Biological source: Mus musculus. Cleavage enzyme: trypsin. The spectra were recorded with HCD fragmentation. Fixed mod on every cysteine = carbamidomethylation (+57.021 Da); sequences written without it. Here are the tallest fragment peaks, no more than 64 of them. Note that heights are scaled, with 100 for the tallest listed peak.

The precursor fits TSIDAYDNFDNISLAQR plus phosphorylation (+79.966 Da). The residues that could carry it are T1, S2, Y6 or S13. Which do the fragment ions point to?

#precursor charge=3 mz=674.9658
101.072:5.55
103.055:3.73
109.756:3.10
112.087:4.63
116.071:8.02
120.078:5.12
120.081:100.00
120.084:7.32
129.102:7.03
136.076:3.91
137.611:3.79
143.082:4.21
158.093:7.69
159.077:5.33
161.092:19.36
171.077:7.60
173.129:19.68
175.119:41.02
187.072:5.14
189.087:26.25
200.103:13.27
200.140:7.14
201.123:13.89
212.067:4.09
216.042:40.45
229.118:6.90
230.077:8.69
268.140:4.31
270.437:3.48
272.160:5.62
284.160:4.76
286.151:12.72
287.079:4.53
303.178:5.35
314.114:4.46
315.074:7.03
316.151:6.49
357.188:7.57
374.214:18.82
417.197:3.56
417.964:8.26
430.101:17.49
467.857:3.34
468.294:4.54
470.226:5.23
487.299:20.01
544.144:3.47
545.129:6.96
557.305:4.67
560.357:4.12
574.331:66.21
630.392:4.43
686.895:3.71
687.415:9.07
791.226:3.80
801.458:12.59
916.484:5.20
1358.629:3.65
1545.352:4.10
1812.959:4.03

The ion evidence from b2+ at 189.087 and b4+ at 417.197 matches a modified Y6 and not a modification on S2. Agreement with b2+ at 189.087 and b4+ at 417.197 is found for Y6 but not for T1. When tested against y5+ at 574.331, y6+ at 687.415 and y7+ at 801.458, the placement at Y6 holds and the placement at S13 does not. With the modification at Y6, the peptide reads TSIDAY[Phospho]DNFDNISLAQR.

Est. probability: 99%
Labelled peaks: 101.072 -> immonium Q, 112.087 -> immonium R-NH3, 120.081 -> immonium F, 136.076 -> immonium Y, 158.093 -> y1-NH3+, 159.077 -> int DA-CO, 161.092 -> a2+, 171.077 -> b2-H2O+, 173.129 -> int SI-CO, 175.119 -> y1+, 187.072 -> int DA, 189.087 -> b2+, 200.103 -> int AQ, 201.123 -> int SI, 216.042 -> immonium Y(ph), 229.118 -> int ID, 230.077 -> int DN, 272.160 -> int SLA, 284.160 -> b3-H2O+, 286.151 -> y2-NH3+, 287.079 -> int AY[Phospho]-CO, 303.178 -> y2+, 315.074 -> int AY[Phospho], 316.151 -> int SID, 357.188 -> y3-NH3+, 374.214 -> y3+, 417.197 -> b4+, 430.101 -> int DAY[Phospho], 470.226 -> b5-H2O+, 487.299 -> y4+, 544.144 -> int AY[Phospho]DN, 545.129 -> int DAY[Phospho]D, 557.305 -> y5-NH3+, 574.331 -> y5+, 687.415 -> y6+, 801.458 -> y7+, 916.484 -> y8+